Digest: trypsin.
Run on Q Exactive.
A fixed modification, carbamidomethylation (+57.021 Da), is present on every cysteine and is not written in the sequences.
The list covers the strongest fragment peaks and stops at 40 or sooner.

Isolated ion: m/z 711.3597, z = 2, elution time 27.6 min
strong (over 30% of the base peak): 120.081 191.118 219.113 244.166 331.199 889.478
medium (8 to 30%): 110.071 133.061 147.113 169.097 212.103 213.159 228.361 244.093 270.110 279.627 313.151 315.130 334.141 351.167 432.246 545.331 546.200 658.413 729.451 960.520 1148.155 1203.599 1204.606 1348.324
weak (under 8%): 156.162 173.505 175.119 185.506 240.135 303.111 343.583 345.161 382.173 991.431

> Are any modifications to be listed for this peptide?
No modifications to list.

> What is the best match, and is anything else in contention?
{"FADQACAILTSPK": "99%"}

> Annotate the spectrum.
147.113 -> y1; 244.166 -> y2; 331.199 -> y3; 432.246 -> y4; 545.331 -> y5; 658.413 -> y6; 729.451 -> y7; 889.478 -> y8; 960.520 -> y9; 1203.599 -> y11; 219.113 -> b2; 334.141 -> b3; 191.118 -> a2; 244.093 -> internal DQ; 303.111 -> internal ACA; 315.130 -> internal ADQ; 345.161 -> internal CAI; 120.081 -> F immonium; 1204.606 -> y11 M+1

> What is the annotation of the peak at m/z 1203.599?
The signal at m/z 1203.599 corresponds to y11, namely the last 11 residues (DQACAILTSPK), charge 1+.

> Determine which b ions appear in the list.
b2 and b3.

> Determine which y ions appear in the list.
y1, y2, y3, y4, y5, y6, y7, y8, y9 and y11.

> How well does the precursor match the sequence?
Calculation gives m/z 711.3583, hence an error of +2.0 ppm.